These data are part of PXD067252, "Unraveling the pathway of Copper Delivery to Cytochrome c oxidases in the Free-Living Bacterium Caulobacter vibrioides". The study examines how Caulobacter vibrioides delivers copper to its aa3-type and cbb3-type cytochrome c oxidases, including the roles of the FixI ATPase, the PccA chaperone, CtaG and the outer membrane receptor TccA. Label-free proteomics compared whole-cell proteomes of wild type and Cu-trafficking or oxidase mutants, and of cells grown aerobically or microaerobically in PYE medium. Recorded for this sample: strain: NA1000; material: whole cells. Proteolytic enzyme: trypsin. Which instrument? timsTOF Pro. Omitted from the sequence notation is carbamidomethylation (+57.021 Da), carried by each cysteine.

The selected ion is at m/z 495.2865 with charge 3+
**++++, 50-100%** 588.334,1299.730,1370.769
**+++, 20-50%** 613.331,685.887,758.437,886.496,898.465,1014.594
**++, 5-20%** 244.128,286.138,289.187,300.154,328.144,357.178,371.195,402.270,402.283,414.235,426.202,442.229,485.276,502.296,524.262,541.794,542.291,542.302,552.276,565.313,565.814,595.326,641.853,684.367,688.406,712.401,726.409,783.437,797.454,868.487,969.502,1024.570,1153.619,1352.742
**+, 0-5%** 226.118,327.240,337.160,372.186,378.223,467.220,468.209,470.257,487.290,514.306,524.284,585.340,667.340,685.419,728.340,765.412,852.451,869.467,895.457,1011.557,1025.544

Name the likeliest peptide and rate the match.
IAGIDKQAVGEIAAK
Estimated confidence: almost certain

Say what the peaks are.
244.128: internal DK | 286.138: internal GID | 289.187: y3 | 300.154: internal GEI | 357.178: internal AGID | 371.195: internal GEIA | 372.186: internal DKQ | 402.270: y4 | 414.235: internal GIDK | 470.257: b5 | 541.794: b11++ | 542.291: b11++ isotope | 565.313: y11++ | 565.814: y11++ isotope | 588.334: y6 | 613.331: y12-NH3++ | 641.853: y13-NH3++ | 685.887: y14++ | 726.409: b7 | 758.437: y8 | 797.454: b8 | 868.487: y9-H2O | 869.467: y9-NH3 | 886.496: y9 | 1014.594: y10 | 1299.730: y13 | 1352.742: y14-H2O | 1370.769: y14

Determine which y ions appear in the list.
y3, y4, y6, y8, y9, y10, y11, y13 and y14.

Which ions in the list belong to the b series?
b5, b7, b8 and b11.